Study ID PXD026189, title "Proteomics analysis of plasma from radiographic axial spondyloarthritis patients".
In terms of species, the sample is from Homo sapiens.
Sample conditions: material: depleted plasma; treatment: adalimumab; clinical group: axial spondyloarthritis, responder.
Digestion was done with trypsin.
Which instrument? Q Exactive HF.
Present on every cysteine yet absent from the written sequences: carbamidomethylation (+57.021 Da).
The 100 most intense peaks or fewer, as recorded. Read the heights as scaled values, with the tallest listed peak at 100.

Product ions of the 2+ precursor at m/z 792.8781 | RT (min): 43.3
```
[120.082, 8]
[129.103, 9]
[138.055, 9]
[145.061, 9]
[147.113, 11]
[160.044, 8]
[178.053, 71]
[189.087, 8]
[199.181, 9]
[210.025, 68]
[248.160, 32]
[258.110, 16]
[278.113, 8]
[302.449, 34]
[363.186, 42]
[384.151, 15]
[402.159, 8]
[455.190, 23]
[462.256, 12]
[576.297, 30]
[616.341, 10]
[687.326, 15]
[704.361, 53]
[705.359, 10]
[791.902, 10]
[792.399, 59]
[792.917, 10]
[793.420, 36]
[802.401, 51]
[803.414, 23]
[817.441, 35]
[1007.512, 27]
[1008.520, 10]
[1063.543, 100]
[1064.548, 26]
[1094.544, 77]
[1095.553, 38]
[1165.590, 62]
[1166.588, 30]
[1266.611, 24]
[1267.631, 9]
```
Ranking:
1) SGSSTASW(kyn)IQNVDTK (prob. 90%)
Mods: oxidation to kynurenine on W8
Error: -0.7 ppm
Share of listed intensity explained: 46%
Bond coverage: 11 of 14
Protein: Apolipoprotein B-100 (APOB, P04114)
Protein positions: 2241-2255
Order not fixed by the main ion series: S1-G2, S3-T5
Annotation:
ion	m/z
y1 +K	147.113
y2 +T	248.160
y3 +D	363.186
y4 +V	462.256
y5 +N	576.297
y6 +Q	704.361
y7 +I	817.441
y8 +W(kyn)	1007.512
y9 +S	1094.544
y10 +A	1165.590
b2 +SG	145.061
y1-18	129.103
y6-17	687.326
b5-18	402.159
internal ST	189.087
internal SW(kyn)	278.113
y6 M+1	705.359
y8 M+1	1008.520
y9 M+1	1095.553
y10 M+1	1166.588